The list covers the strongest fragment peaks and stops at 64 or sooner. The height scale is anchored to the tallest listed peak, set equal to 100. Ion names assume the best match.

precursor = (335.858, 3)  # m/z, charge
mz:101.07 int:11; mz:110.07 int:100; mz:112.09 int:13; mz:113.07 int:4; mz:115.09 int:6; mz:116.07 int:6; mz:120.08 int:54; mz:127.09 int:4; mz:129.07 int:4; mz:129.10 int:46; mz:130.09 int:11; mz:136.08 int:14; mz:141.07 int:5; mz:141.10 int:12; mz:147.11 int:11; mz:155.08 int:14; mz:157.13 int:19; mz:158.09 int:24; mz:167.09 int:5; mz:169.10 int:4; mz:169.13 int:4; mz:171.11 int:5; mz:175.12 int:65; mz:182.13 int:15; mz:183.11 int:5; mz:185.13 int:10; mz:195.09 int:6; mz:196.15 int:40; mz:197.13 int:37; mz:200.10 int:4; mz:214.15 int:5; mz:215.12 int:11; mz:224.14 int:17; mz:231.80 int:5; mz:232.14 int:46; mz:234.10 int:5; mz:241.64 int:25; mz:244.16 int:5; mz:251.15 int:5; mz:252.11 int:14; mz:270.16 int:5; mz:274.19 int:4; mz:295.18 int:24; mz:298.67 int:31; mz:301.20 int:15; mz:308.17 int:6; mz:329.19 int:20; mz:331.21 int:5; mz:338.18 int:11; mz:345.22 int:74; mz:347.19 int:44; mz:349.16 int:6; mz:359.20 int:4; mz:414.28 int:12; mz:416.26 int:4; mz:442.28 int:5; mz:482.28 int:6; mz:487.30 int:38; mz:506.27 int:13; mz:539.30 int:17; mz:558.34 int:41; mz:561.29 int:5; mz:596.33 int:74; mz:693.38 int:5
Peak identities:
a(1)+: 101.07
imm. H: 110.07
imm. R-NH3: 112.09
int. PG-CO: 127.09
int. AP-CO: 141.10
int. PG: 155.08
int. LA-CO: 157.13
y(1)-NH3+: 158.09
int. GH-CO: 167.09
int. AP: 169.10
int. LG: 171.11
y(1)+: 175.12
int. LA: 185.13
int. GH: 195.09
a(2)+: 214.15
y(2)-NH3+: 215.12
b(2)-H2O+: 224.14
y(7)+++: 231.80
y(2)+: 232.14
y(4)++: 241.64
int. HL: 251.15
int. GGH: 252.11
y(5)++: 270.16
b(3)-H2O+: 295.18
y(6)++: 298.67
int. GHL: 308.17
y(3)+: 345.22
y(7)++: 347.19
int. PGGH: 349.16
y(4)+: 482.28
b(6)-H2O+: 506.27
y(5)+: 539.30
y(6)+: 596.33
y(7)+: 693.38
Ranking:
  QLAPGGHLGR | high
PTMs: none
Elemental formula: C43H72N16O12
Monoisotopic mass: 1004.5516 Da
Explained intensity: 62%
Bond coverage: 7 of 9
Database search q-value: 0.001
Species: Neurospora crassa
Neutral mass: 1004.552 Da
Termini: one end was not made by the enzyme

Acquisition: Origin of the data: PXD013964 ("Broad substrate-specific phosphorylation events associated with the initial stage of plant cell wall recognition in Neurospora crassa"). The sample under study is from Neurospora crassa. Sample details: strain: FGSC 2489; genotype: wild type; medium: Vogel's salts, pre-grown on 2% sucrose; treatment: glucomannodextrins; dose: 2 mM; time: 2 minute. For digestion, trypsin was used. Note that the instrument was Q Exactive.